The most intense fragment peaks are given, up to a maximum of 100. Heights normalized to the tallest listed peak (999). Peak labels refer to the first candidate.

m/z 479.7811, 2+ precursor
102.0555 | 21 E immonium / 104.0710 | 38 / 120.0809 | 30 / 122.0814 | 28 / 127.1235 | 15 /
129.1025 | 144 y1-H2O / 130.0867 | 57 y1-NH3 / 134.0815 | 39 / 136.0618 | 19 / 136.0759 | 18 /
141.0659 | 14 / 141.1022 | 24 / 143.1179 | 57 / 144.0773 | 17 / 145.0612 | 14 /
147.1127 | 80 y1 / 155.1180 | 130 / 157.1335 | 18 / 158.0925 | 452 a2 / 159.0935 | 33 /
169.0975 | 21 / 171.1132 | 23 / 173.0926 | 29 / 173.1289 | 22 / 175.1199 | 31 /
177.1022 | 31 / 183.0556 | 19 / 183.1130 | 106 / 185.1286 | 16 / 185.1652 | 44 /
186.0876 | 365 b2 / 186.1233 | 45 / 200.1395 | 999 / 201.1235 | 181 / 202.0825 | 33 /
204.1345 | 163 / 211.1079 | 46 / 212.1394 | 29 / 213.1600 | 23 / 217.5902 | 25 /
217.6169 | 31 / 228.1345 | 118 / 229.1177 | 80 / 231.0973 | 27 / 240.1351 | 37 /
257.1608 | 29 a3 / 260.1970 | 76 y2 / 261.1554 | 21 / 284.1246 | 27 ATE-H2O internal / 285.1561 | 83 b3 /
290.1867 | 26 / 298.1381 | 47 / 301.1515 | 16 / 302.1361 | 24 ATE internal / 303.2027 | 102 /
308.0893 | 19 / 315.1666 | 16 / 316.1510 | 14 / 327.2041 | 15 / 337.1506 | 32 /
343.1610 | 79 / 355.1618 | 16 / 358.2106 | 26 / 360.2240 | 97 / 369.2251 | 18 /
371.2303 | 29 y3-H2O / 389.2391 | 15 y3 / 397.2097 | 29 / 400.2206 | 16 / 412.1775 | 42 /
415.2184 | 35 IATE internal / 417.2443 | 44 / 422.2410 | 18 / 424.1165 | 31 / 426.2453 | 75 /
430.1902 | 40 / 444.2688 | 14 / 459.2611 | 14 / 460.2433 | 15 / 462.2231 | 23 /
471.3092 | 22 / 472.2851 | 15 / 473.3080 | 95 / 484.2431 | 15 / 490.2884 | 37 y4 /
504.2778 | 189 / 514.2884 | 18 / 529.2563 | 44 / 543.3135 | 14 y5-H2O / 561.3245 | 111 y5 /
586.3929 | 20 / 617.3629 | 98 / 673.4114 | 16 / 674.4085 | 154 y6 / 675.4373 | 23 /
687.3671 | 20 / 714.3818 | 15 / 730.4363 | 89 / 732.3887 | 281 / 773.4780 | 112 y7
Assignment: (+57.02)-GAVIATELK - likely, 70%

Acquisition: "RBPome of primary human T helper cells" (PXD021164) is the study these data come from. The sample originates from Homo sapiens. Experimental condition: material: CD4+ T helper cells (TH0 culture); treatment: UV crosslinking; extract: oligo-dT RNA interactome capture eluate, RNase treated. Enzyme: trypsin. Fragment spectra were generated by HCD and measured on Q Exactive HF.